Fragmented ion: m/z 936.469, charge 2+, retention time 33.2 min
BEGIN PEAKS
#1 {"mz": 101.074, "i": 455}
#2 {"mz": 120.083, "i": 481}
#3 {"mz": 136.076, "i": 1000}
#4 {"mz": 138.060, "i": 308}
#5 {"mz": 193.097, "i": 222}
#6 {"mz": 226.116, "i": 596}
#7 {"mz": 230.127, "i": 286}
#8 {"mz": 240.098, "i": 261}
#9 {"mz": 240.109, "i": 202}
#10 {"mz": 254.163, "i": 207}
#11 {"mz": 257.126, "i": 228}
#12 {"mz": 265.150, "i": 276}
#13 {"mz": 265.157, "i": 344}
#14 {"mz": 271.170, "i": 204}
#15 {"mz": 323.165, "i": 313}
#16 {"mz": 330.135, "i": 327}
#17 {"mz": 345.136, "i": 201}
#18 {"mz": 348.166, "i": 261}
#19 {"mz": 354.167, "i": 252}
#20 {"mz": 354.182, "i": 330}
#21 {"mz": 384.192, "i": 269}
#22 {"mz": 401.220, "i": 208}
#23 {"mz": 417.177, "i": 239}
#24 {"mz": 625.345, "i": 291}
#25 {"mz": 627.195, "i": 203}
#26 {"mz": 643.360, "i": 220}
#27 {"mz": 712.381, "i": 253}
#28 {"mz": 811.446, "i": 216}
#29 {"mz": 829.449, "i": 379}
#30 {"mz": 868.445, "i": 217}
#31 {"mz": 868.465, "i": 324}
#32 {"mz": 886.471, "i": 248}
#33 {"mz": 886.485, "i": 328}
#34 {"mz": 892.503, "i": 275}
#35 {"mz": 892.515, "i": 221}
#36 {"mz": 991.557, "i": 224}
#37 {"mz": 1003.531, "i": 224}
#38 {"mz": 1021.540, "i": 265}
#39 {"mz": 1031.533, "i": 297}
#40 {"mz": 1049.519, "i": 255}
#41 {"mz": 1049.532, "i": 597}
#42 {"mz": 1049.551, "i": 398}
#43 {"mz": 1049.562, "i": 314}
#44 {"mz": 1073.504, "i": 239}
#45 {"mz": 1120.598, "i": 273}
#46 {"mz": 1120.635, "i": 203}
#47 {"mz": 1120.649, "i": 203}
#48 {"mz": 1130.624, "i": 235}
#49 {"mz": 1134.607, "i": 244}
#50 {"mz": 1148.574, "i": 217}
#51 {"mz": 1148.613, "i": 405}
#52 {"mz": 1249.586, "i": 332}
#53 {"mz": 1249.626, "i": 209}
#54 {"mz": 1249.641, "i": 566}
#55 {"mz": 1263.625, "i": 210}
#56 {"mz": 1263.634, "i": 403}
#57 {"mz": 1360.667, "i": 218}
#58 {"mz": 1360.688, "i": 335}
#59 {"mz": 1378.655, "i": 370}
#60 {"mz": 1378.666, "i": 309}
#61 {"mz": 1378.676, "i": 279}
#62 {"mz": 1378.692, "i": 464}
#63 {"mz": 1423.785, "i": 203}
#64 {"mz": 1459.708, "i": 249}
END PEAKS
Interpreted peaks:
136.076 → Imm-Y
1049.532 → b9+
120.083 → Imm-F
101.074 → Imm-Q
1148.613 → b10+
1263.634 → b11+
829.449 → b7+
265.157 → y2+
886.485 → b8+
330.135 → VDD internal
868.465 → b8-H2O+
1378.666 → b12+
1031.533 → b9-H2O+
625.345 → b5-H2O+
1021.540 → a9+
712.381 → b6-H2O+
1130.624 → b10-H2O+
643.360 → b5+
1360.667 → b12-H2O+
811.446 → b7-H2O+
345.136 → DTQ internal
Best candidate: EPRFISVGYVDDTQFV (99%)
PTMs: none | Calculated mass: 1870.9101 Da | Share of listed intensity explained: 39% | Bond coverage: 8 of 15 | Residues whose order the peaks leave open: E1-I5, S6-V7, T13-Q14, F15-V16

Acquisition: Material from Homo sapiens was analysed. HLA-DQ affinity purification with SPVL3 antibody from cell pellets, acid elution, offline C18 RP-HPLC fractionation at pH 2 (2-min fractions), with iRT peptides added; nanoLC C18 gradient, TripleTOF 5600, positive mode IDA with CID. Experimental condition: run type: fraction series; strain: IHW09004; material: HLA-homozygous B lymphoblastoid cells; medium: RPMI with 15% fetal bovine serum and sodium pyruvate; extract: HLA-DQ-bound peptides (SPVL3 antibody affinity eluate); fraction: RP-HPLC fraction 24. The samples were not digested with a protease. The mass spectrometer was TripleTOF 5600.